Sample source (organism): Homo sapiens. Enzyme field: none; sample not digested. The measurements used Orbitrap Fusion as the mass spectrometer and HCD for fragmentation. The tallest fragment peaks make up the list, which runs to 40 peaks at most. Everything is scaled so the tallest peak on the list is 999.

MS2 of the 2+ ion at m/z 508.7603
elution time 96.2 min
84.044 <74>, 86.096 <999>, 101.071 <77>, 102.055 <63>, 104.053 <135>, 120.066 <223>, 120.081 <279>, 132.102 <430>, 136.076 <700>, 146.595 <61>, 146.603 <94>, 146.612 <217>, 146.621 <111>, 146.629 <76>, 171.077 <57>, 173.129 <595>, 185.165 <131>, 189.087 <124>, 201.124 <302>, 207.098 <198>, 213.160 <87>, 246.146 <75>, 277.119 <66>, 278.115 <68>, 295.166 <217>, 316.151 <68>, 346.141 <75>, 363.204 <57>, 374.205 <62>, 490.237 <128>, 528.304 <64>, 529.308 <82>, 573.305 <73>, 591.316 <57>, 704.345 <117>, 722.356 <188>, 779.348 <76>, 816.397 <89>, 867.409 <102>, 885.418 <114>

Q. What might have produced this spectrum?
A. TVYGGLMYI - 98%

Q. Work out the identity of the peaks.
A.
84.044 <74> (unassigned), 86.096 <999> (immonium L/I), 101.071 <77> (unassigned), 102.055 <63> (unassigned), 104.053 <135> (immonium M), 120.066 <223> (unassigned), 120.081 <279> (unassigned), 132.102 <430> (y1), 136.076 <700> (immonium Y), 146.595 <61> (unassigned), 146.603 <94> (unassigned), 146.612 <217> (unassigned), 146.621 <111> (unassigned), 146.629 <76> (unassigned), 171.077 <57> (unassigned), 173.129 <595> (a2), 185.165 <131> (unassigned), 189.087 <124> (unassigned), 201.124 <302> (b2), 207.098 <198> (unassigned), 213.160 <87> (unassigned), 246.146 <75> (unassigned), 277.119 <66> (unassigned), 278.115 <68> (internal YGG), 295.166 <217> (y2), 316.151 <68> (unassigned), 346.141 <75> (unassigned), 363.204 <57> (unassigned), 374.205 <62> (unassigned), 490.237 <128> (unassigned), 528.304 <64> (unassigned), 529.308 <82> (unassigned), 573.305 <73> (b6-H2O), 591.316 <57> (b6), 704.345 <117> (b7-H2O), 722.356 <188> (b7), 779.348 <76> (unassigned), 816.397 <89> (y7), 867.409 <102> (b8-H2O), 885.418 <114> (b8)

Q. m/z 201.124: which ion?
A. It is b2 at m/z 201.124: the first 2 residues (TV), charge 1+.

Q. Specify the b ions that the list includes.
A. b2, b6, b7 and b8.

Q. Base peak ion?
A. m/z 86.096 is immonium L/I: the immonium ion of leucine or isoleucine.

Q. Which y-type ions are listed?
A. y1, y2 and y7.